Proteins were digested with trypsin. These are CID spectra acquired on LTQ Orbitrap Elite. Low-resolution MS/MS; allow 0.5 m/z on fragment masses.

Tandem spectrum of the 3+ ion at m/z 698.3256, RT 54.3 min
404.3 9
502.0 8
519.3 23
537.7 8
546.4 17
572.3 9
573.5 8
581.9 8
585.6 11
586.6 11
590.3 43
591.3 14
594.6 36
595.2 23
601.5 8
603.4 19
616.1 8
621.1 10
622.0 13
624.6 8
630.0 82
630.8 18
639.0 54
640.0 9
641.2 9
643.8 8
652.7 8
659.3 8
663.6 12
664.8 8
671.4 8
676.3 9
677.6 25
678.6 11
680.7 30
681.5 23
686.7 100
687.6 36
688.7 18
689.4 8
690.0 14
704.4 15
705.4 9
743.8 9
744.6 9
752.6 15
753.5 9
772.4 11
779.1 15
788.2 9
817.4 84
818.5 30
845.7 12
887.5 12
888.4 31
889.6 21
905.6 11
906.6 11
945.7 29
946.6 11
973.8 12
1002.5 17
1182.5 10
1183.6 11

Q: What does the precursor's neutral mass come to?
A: Taking the proton mass 1.00728 off the m/z and then multiplying by 3 gives 2091.955 Da.

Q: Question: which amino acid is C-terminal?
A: That is lysine (K).

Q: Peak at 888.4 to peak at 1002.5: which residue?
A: The gap is 114.1, which matches asparagine (N), residue mass 114.0.

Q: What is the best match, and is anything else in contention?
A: EKNM[Oxidation]ASIDWNALNADAEGK, 99%

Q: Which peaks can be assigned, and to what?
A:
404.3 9 y4
502.0 8 y10^2
519.3 23 y5 or b4
537.7 8 ?
546.4 17 b9^2
572.3 9 y6-H2O or b5-H2O
573.5 8 ?
581.9 8 ?
585.6 11 ?
586.6 11 ?
590.3 43 y6 or b5
591.3 14 ?
594.6 36 y11^2 or b10-H2O^2
595.2 23 ?
601.5 8 ?
603.4 19 b10^2
616.1 8 ?
621.1 10 ?
622.0 13 ?
624.6 8 ?
630.0 82 b11-H2O^2
630.8 18 ?
639.0 54 b11^2
640.0 9 ?
641.2 9 ?
643.8 8 ?
652.7 8 y12^2
659.3 8 b6-H2O
663.6 12 ?
664.8 8 ?
671.4 8 ?
676.3 9 ?
677.6 25 ?
678.6 11 ?
680.7 30 ?
681.5 23 ?
686.7 100 ?
687.6 36 ?
688.7 18 ?
689.4 8 ?
690.0 14 ?
704.4 15 y7
705.4 9 ?
743.8 9 ?
744.6 9 ?
752.6 15 y14^2 or b13^2
753.5 9 ?
772.4 11 b7-H2O
779.1 15 ?
788.2 9 y15^2 or b14^2
817.4 84 y8
818.5 30 y8 M+1
845.7 12 b15^2
887.5 12 ?
888.4 31 y9
889.6 21 y9 M+1
905.6 11 ?
906.6 11 ?
945.7 29 b17^2
946.6 11 ?
973.8 12 ?
1002.5 17 y10
1182.5 10 ?
1183.6 11 ?

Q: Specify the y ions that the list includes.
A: y4, y7, y8, y9, y10 and y12.

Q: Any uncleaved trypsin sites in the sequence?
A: 1 missed, following K2.

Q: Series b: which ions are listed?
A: b9, b10, b11, b15 and b17.

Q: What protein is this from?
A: Polysaccharide deacetylase (pdaA_6, A0AB74R4C1), residues 219 to 237; the same sequence is also encoded elsewhere (other genes: 3).